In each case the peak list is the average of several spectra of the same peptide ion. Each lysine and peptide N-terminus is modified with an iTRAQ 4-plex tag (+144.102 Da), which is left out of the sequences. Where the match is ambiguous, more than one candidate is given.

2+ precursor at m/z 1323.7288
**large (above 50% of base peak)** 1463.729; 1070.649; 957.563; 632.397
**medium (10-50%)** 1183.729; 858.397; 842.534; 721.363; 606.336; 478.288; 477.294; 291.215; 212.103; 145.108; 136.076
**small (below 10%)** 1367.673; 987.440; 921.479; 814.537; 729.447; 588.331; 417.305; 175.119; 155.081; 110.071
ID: KTNPLDLLPPSNFSLDEWK - 99%
Mods: only the fixed ones
Elemental formula: C114[13C]9H192N27[15N]3O34
Matched intensity: 86%
Bond coverage: 12 of 18
Stretches of unproven order: T2-N3, P9-F13, S14-L15
Assigned peaks: y1 at 291.215, y2 at 477.294, y3 at 606.336, y4 at 721.363, y6 at 921.479, y11 at 1463.729, b1 at 417.305, b3 at 632.397, b4 at 729.447, b5 at 842.534, b6 at 957.563, b7 at 1070.649, b8 at 1183.729, y3-H2O at 588.331, a5 at 814.537, int NP at 212.103, tag ion at 145.108

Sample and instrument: Taxonomy: Plasmodium falciparum. Spectra were acquired by HCD fragmentation.